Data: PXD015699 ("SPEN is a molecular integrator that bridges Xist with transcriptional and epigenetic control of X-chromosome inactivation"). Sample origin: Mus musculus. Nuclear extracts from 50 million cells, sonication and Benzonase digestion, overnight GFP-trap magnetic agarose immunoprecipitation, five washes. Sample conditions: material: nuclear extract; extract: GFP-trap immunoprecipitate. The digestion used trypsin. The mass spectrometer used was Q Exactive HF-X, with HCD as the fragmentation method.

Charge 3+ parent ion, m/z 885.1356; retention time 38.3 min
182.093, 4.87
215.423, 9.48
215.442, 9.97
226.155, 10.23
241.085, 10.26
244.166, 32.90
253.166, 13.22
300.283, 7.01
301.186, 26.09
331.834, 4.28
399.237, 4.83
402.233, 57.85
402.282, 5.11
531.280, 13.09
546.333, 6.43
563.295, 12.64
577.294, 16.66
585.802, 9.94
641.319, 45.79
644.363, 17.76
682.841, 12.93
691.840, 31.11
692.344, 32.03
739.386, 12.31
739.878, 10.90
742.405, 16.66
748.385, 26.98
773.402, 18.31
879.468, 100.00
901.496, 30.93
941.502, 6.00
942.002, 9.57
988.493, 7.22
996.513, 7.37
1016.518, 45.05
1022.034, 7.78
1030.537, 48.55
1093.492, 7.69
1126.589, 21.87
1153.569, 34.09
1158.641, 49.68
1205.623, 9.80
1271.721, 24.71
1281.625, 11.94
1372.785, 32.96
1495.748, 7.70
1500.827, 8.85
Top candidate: LRENVFQEHQTLKEKELETGPK
How sure: near certain
Modifications: none
Formula: C116H189N33O38
Error: -0.8 ppm
Protein match: Src substrate cortactin (Cttn, Q60598)
Taxon: Mus musculus
Neutral mass: 2652.385 Da
Assigned peaks: 226.155 y2-H2O; 244.166 y2; 253.166 b2-NH3; 301.186 y3; 399.237 b3; 402.233 y4; 531.280 y5; 577.294 b9²⁺; 641.319 b10²⁺; 644.363 y6; 682.841 b11-H2O²⁺; 691.840 b11²⁺; 692.344 b11²⁺ M+1; 739.386 b12-H2O²⁺; 739.878 b12-NH3²⁺; 742.405 y13-NH3²⁺; 748.385 b12²⁺; 773.402 y7; 879.468 precursor-NH3³⁺; 901.496 y8; 996.513 b16-H2O²⁺; 1016.518 b8; 1030.537 y9; 1126.589 b18²⁺; 1153.569 b9; 1158.641 y10; 1205.623 b20²⁺; 1271.721 y11; 1281.625 b10; 1372.785 y12; 1495.748 b12; 1500.827 y13